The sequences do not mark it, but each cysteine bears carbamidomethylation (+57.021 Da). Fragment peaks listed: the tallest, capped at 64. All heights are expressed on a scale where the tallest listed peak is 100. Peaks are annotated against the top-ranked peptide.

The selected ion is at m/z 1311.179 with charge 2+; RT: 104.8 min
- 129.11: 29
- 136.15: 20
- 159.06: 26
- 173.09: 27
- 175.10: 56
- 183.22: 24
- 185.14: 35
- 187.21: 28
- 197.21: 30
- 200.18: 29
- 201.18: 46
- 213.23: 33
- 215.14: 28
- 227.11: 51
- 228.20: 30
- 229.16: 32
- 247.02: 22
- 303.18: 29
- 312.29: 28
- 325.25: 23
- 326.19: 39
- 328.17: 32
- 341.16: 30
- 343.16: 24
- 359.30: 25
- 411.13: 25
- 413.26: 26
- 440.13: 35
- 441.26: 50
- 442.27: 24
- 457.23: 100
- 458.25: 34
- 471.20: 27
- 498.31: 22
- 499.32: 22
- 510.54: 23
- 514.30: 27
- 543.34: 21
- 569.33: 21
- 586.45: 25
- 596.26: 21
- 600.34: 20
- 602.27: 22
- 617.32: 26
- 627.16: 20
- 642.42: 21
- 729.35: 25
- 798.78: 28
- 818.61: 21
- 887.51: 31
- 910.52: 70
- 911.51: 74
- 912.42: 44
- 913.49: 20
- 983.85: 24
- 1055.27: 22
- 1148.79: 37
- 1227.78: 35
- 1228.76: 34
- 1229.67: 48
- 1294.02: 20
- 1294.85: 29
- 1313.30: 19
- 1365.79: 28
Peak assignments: 159.06 [immonium W], 175.10 [y1], 187.21 [a2], 197.21 [b2-H2O], 215.14 [b2], 303.18 [y2], 328.17 [b3], 343.16 [y3-NH3], 457.23 [y4], 458.25 [y4+i], 569.33 [y5-NH3], 910.52 [y8], 1227.78 [y11]
Hits:
  ITLPEVDGFVWHGFIPNIEPGQR, probability 90%
PTMs: none; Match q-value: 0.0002; Organism: Mycolicibacterium smegmatis; Residues whose order the peaks leave open: I1-T2, P4-H12, G13-I15, P16-E19, P20-G21

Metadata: The origin of the sample is Mycolicibacterium smegmatis. Sample details: material: whole cells; medium: Middlebrook 7H9; time: mid-exponential phase (OD600 0.8); genotype: wild type. Enzymatic digestion was performed using trypsin. The mass spectrometer was Orbitrap Fusion. Fragments were measured at unit resolution, so match them within 0.5 m/z.